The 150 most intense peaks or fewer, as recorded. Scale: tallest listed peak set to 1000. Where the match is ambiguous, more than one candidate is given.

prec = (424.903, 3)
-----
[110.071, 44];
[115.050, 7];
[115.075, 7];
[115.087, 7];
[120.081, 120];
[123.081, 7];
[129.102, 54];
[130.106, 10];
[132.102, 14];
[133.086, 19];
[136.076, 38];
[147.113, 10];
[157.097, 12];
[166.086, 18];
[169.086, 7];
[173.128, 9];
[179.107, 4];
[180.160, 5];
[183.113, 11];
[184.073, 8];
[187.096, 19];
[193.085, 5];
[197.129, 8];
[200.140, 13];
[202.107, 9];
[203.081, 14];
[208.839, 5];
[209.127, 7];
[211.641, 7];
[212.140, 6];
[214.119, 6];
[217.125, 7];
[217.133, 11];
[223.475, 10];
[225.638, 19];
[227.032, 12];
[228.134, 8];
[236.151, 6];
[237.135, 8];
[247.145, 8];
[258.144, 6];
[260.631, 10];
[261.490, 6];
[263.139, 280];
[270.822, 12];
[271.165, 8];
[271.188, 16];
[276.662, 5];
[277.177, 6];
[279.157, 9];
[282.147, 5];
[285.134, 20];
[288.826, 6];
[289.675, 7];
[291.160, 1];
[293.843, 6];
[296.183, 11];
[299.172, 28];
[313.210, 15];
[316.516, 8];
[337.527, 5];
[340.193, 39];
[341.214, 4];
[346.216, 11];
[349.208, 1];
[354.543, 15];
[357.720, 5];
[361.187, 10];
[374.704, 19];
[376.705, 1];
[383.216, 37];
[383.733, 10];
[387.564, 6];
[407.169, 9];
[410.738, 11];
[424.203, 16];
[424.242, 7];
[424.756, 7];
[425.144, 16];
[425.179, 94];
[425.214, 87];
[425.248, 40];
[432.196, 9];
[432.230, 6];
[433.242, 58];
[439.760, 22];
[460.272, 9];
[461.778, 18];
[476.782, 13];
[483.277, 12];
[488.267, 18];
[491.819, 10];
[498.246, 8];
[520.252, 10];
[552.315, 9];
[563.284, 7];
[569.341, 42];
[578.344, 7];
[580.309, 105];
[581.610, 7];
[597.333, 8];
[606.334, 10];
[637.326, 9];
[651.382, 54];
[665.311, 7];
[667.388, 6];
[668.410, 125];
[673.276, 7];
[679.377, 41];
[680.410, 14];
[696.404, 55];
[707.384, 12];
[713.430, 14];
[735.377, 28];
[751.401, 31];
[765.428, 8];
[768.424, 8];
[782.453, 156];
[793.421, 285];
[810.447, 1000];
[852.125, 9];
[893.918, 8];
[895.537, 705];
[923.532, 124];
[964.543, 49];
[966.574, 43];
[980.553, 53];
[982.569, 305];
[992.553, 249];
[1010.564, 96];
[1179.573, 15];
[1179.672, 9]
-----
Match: RRHFVNLSPF
Confidence: 0.99
Next best: -
Molecular formula: C59H89N19O13
Calculated mass: 1271.6887 Da
From protein: Scavenger receptor cysteine-rich type 1 protein M130 (CD163, Q86VB7)
Protein's organism: Homo sapiens
Precursor neutral mass: 1271.687 Da
Marked peaks: 110.07 imm H; 120.08 imm F; 166.09 y1+; 200.14 internal NL-CO; 214.12 internal VN; 217.13 b3-NH3++; 225.64 b3++; 228.13 internal NL; 247.15 internal FV; 263.14 y2+; 285.13 internal HF; 296.18 b2-NH3+; 299.17 b4++; 313.21 b2+; 340.19 b5-NH3++; 361.19 internal FVN; 433.24 b3-NH3+; 498.25 internal HFVN; 569.34 a4+; 580.31 b4-NH3+; 597.33 b4+; 668.41 a5+; 679.38 b5-NH3+; 696.40 b5+; 782.45 a6+; 793.42 b6-NH3+; 810.45 b6+; 895.54 a7+; 923.53 b7+; 982.57 a8+; 992.55 b8-H2O+; 1010.56 b8+

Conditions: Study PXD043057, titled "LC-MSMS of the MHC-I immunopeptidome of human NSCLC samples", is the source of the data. The material is from Homo sapiens. These peptides were analyzed without prior protease digestion. Data were collected on orbitrap.